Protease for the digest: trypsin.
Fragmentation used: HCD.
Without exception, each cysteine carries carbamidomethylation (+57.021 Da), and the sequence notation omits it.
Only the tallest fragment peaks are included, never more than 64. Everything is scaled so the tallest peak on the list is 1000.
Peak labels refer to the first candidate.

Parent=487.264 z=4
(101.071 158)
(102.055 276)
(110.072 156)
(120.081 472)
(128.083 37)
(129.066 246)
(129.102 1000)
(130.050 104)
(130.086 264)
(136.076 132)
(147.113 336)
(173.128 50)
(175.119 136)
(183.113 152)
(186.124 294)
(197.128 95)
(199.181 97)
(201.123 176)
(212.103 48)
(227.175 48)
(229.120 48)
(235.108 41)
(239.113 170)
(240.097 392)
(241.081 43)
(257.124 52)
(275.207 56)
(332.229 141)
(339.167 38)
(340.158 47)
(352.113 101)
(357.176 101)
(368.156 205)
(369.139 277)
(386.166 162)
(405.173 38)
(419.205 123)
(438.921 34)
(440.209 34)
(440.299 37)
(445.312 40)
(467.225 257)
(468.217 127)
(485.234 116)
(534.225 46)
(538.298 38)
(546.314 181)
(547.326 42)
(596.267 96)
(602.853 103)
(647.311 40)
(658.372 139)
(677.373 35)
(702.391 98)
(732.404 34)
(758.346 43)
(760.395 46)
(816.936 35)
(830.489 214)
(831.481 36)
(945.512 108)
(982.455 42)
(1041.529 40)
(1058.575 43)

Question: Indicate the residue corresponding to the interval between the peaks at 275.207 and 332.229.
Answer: The gap is 57.022, which matches glycine (G), residue mass 57.021.

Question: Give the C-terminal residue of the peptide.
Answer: Lysine (K).

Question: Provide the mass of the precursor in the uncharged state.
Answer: Multiplying (m/z − 1.00728) by 4 gives a neutral mass of 1945.027 Da.

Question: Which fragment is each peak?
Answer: 129.102 = y1-H2O+, 120.081 = immonium F, 240.097 = b2-NH3+, 147.113 = y1+, 186.124 = int. GK, 369.139 = b3-NH3+, 102.055 = immonium E, 130.086 = y1-NH3+, 467.225 = b4-H2O+, 368.156 = b3-H2O+, 546.314 = y9++, 201.123 = int. EV-CO, 239.113 = b2-H2O+, 386.166 = b3+, 101.071 = a1+, 332.229 = y3+, 658.372 = y11-NH3++, 419.205 = int. DFR, 485.234 = b4+, 602.853 = y10++, 357.176 = int. QEV, 199.181 = int. LL-CO, 596.267 = b5-H2O+, 275.207 = y2+, 257.124 = b2+, 229.120 = int. EV, 227.175 = int. LL, 534.225 = int. DFRD, 445.312 = y4+, 339.167 = int. QEV-H2O

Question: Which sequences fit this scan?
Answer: QQEVEQLDFRDLLGKK - firm